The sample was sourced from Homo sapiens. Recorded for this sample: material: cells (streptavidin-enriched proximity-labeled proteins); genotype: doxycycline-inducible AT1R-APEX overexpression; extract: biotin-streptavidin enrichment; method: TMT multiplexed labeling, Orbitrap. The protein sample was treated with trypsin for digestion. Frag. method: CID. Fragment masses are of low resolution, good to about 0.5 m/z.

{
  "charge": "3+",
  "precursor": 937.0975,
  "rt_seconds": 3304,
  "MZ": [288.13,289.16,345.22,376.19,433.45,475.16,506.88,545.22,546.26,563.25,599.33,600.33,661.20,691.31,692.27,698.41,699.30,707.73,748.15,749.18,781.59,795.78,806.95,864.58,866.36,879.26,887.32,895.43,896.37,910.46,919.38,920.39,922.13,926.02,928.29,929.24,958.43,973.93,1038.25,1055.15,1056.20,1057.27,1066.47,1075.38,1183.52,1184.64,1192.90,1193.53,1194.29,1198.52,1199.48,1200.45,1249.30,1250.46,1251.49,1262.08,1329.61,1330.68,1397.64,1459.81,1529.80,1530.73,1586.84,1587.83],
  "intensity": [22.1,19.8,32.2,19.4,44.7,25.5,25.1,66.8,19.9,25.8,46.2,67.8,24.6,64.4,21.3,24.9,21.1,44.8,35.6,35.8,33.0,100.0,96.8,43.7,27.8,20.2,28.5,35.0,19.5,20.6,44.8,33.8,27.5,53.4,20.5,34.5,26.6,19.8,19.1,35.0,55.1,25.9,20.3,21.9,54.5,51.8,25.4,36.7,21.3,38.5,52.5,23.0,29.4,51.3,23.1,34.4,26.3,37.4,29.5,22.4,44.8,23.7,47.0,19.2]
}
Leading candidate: (tmt)-AAGGLHEFADSQFGHC(cam)FSWGENR
Certainty: 99%
PTMs: a TMT 6/10/11-plex tag on the N-terminus and carbamidomethylation on C16
Molecular formula: C121[13C]4H174N35[15N]O37S
Calculated monoisotopic mass: 2808.2666 Da
Explained intensity: 22%
Backbone bonds with an ion: 12 of 22
From protein: Acetyl-CoA carboxylase 1 (ACACA, Q13085)
Location: 545-567
Taxon: Homo sapiens
Neutral mass: 2808.271 Da
Termini: one end was not made by the enzyme
Stretches of unproven order: A1-L5, H6-E7, A9-D10, S11-Q12, G14-H15, G20-N22
Interpreted peaks:
b(7)++: 433.45
y(4): 475.16
b(8)++: 506.88
b(5): 599.33
y(5): 661.20
b(12)++: 707.73
y(6): 748.15
b(22)+++: 879.26
y(7): 895.43
y(7) iso1: 896.37
b(16)++: 958.43
y(8)-NH3: 1038.25
y(8): 1055.15
b(18)++: 1075.38
b(10): 1198.52
y(10): 1249.30